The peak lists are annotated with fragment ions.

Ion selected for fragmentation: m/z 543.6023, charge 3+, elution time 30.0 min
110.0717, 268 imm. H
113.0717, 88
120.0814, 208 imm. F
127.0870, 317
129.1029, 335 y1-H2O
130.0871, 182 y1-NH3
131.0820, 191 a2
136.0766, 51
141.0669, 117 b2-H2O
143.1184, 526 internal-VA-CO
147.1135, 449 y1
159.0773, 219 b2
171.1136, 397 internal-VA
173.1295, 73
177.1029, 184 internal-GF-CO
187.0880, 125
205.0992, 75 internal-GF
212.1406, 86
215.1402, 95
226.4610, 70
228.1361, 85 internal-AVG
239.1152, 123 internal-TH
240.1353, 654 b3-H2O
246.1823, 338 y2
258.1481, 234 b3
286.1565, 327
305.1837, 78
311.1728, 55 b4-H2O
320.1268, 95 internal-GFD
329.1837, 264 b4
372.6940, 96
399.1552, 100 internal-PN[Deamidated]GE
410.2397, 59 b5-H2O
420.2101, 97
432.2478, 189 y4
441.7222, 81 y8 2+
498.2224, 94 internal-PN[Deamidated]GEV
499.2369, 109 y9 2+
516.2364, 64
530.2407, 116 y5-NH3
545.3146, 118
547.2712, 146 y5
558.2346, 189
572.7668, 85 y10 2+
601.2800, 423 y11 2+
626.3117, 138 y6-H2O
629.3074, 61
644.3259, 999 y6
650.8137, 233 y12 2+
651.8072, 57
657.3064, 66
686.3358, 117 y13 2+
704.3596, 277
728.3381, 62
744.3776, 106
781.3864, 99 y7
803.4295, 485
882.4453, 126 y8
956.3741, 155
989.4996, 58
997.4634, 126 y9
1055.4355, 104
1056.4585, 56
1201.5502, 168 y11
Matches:
* GTVAVGFDTHPN[Deamidated]GEVK, 0.99
Mods: deamidation on N12
Chemical formula: C71H109N19O25
Error: +0.5 ppm
Explained intensity: 71%
Bonds covered: 13 of 15
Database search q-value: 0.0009
Residues whose order the peaks leave open: G1-T2, G13-E14

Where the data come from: Peptides were generated by digestion with trypsin. Precursors were fragmented using HCD.